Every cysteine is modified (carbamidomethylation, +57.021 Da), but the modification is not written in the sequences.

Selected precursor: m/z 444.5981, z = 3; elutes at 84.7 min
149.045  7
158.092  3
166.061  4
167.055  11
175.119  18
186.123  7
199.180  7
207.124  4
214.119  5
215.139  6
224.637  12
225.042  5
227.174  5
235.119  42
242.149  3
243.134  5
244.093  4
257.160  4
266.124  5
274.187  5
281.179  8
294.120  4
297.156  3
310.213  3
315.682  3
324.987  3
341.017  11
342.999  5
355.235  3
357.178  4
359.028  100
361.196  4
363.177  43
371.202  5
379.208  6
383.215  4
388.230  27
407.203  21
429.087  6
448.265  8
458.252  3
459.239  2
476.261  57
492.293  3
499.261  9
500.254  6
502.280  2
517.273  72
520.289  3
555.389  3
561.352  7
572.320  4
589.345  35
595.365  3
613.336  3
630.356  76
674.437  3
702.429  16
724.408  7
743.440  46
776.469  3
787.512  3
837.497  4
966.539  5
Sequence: PHQLILLENVR (confidence 0.99)
Mods: none
Molecular formula: C60H102N18O16
Calculated mass: 1330.7721 Da
Bonds covered: 9 of 10
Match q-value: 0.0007
Fragment matches: 158.092: y1-NH3, 175.119: y1, 186.123: internal-NV-CO, 199.180: internal-LI-CO, 207.124: a2, 214.119: internal-NV, 215.139: internal-LE-CO, 227.174: internal-LI, 235.119: b2, 242.149: internal-QL, 243.134: internal-LE, 244.093: internal-EN, 257.160: y2-NH3, 266.124: internal-HQ, 274.187: y2, 315.682: y5++, 355.235: internal-QLI, 357.178: internal-LEN, 363.177: b3, 371.202: y3-NH3, 379.208: internal-HQL, 388.230: y3, 448.265: a4, 458.252: b4-H2O, 459.239: b4-NH3, 476.261: b4, 492.293: internal-HQLI, 499.261: y4-H2O, 517.273: y4, 561.352: a5, 572.320: b5-NH3, 589.345: b5, 613.336: y5-NH3, 630.356: y5, 674.437: a6, 702.429: b6, 743.440: y6

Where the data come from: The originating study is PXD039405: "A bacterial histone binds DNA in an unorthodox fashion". Conditions of this sample: organism: Bdellovibrio bacteriovorus; material: cells; extract: whole cell extract; method: Q Exactive, HCD, 120 min gradient. Enzyme: trypsin. Fragmentation = HCD.